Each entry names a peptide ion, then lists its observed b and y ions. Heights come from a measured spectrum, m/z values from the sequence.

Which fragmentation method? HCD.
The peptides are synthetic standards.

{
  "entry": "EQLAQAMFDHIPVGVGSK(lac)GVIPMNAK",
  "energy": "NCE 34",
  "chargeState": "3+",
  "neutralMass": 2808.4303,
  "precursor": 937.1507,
  "msms": [[147.113,50,"y1"],[218.150,39,"y2"],[258.108,305,"b2"],[332.193,130,"y3"],[371.193,86,"b3"],[442.230,36,"b4"],[463.233,42,"y4"],[560.286,1000,"y5"],[570.288,19,"b5"],[641.325,25,"b6"],[673.370,197,"y6"],[772.439,39,"y7"],[829.460,245,"y8"],[1029.576,41,"y9"],[1034.461,9,"b9"],[1116.608,39,"y10"],[1171.520,75,"b10"],[1173.630,112,"y11"],[1220.130,13,"y23++"],[1272.698,13,"y12"],[1284.604,92,"b11"],[1329.719,72,"y13"],[1428.788,11,"y14"],[1525.841,220,"y15"],[1636.815,11,"b15"],[1780.869,13,"b17"]]
}

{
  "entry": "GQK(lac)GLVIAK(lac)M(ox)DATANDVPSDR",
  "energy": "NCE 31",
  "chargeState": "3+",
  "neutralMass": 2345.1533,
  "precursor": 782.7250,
  "msms": [[175.119,627,"y1"],[186.087,126,"b2"],[237.619,10,"y4++"],[328.192,21,"b6++"],[344.667,15,"y6++"],[377.178,49,"y3"],[384.734,30,"b7++"],[386.203,254,"b3"],[420.253,33,"b8++"],[437.207,94,"y8++"],[443.225,176,"b4"],[474.231,1000,"y4"],[556.309,196,"b5"],[573.299,544,"y5"],[655.377,204,"b6"],[688.326,300,"y6"],[754.338,88,"y13++"],[768.461,79,"b7"],[789.857,13,"y14++"],[802.369,342,"y7"],[846.399,120,"y15++"],[873.406,228,"y8"],[887.438,29,"b16++"],[952.475,236,"y17++"],[974.454,241,"y9"],[985.499,70,"b18++"],[1039.615,36,"b9"],[1045.491,212,"y10"],[1086.528,68,"b20++"],[1160.518,157,"y11"],[1307.553,82,"y12"],[1773.869,23,"b16"]]
}

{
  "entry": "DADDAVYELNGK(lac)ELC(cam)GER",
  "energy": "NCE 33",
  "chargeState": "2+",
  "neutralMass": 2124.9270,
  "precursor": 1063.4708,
  "msms": [[175.119,331,"y1"],[187.071,468,"b2"],[302.098,786,"b3"],[361.183,304,"y3"],[417.125,453,"b4"],[488.162,1000,"b5"],[587.231,360,"b6"],[750.294,69,"b7"],[879.337,81,"b8"],[1020.478,151,"y8"]]
}

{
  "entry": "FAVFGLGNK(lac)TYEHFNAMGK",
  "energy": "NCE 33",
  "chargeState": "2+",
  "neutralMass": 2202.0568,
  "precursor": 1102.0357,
  "msms": [[147.113,482,"y1"],[204.134,397,"y2"],[219.113,1000,"b2"],[318.181,610,"b3"],[667.323,368,"y6"],[804.382,431,"y7"],[943.449,444,"y16++"],[1197.536,273,"y10"],[1397.652,339,"y11"],[1568.716,279,"y13"]]
}

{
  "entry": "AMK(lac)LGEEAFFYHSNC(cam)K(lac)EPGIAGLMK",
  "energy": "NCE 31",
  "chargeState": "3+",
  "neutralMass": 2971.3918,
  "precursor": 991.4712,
  "msms": [[147.113,126,"y1"],[203.085,95,"b2"],[278.153,199,"y2"],[391.237,14,"y3"],[393.731,48,"y8++"],[403.201,1000,"b3"],[448.259,180,"y4"],[516.285,81,"b4"],[519.296,179,"y5"],[632.380,73,"y6"],[702.349,17,"b6"],[786.454,466,"y8"],[902.429,22,"b8"],[915.497,70,"y9"],[1049.497,15,"b9"],[1115.613,43,"y10"],[1136.032,11,"y19++"]]
}